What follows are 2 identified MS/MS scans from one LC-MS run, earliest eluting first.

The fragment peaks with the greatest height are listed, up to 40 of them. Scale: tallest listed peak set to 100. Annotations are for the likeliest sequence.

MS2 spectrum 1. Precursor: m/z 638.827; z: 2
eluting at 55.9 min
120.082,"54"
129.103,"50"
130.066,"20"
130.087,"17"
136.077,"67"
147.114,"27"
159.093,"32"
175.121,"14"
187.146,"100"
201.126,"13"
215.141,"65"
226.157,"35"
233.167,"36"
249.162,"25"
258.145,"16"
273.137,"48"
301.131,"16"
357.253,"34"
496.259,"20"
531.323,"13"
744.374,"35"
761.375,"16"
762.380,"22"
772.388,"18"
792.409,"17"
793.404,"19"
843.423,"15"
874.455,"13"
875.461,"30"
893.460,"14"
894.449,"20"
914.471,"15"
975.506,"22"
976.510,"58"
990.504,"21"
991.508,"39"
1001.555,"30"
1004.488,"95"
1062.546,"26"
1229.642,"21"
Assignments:
976.51: y9 isotope
129.10: y1-H2O
273.14: a2
357.25: y3
159.09: W immonium
875.46: y8 isotope
147.11: y1
975.51: y9
762.38: y7 isotope
130.09: y1-NH3
761.38: y7
301.13: b2
531.32: y5
874.46: y8
Shortlist:
1) NWTLDDSSPLK at M+1	90%
PTMs: none
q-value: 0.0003
Neutral mass: 1275.639 Da (M+1 peak)

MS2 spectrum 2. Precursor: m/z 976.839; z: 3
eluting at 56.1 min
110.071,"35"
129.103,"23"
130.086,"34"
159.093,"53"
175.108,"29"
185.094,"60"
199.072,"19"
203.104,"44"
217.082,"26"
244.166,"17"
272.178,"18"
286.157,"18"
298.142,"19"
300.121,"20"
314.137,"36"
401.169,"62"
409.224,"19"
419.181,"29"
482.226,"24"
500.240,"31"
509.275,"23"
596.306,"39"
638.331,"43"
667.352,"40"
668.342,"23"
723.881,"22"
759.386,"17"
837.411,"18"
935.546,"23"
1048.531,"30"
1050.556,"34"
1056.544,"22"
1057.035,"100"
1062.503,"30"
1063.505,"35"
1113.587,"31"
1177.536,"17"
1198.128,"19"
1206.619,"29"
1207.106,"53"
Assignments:
401.17: b4-H2O
185.09: b2-H2O
159.09: W immonium
203.10: b2
638.33: internal PTARPD
667.35: y6
596.31: y5
314.14: b3-H2O
1063.51: y10 isotope
110.07: H immonium
130.09: y1-NH3
500.24: b5-H2O
1062.50: y10
175.11: a2
419.18: b4
217.08: internal ES
129.10: y1-H2O
509.28: y4
1056.54: y20^2
199.07: internal ES-H2O
286.16: internal VW
1177.54: y11
Shortlist:
1) TTESVWIPTARPDALIN[Deamidated]GSNHASSQFK	85%
PTMs: deamidation on N17
Neutral mass: 2927.495 Da

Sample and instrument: Enzyme used for proteolysis: trypsin. Recorded with HCD fragmentation (instrument: Orbitrap Fusion Lumos).